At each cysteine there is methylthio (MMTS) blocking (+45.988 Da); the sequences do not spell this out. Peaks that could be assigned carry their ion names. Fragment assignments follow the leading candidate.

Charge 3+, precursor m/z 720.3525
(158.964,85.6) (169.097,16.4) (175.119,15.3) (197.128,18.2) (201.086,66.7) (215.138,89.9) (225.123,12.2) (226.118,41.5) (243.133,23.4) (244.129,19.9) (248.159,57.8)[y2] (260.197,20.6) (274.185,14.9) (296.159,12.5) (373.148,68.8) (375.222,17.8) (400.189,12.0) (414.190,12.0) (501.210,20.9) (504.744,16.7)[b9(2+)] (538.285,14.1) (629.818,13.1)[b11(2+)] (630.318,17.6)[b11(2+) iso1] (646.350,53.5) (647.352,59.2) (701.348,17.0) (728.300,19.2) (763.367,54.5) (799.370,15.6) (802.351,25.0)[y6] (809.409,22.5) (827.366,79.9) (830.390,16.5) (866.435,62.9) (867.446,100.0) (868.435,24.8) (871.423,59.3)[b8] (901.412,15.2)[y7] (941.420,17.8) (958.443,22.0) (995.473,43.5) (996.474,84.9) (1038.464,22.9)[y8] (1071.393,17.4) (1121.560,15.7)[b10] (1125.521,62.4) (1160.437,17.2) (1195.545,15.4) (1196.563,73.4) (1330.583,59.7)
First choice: LRDEVSGNHLHVCYIETK [90%]
Precursor mass error: +2.7 ppm; Explained intensity: 14%; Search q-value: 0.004; Precursor neutral mass: 2158.036 Da; Order taken from the database: L1-N8, C13-E16, T17-K18

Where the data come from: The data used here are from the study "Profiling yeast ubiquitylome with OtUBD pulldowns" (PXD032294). This one is from Saccharomyces cerevisiae. Sample details: material: whole cell lysate, affinity pulldown eluate; medium: YPD; time: mid-exponential phase. Protease: trypsin. Instrument | Q Exactive.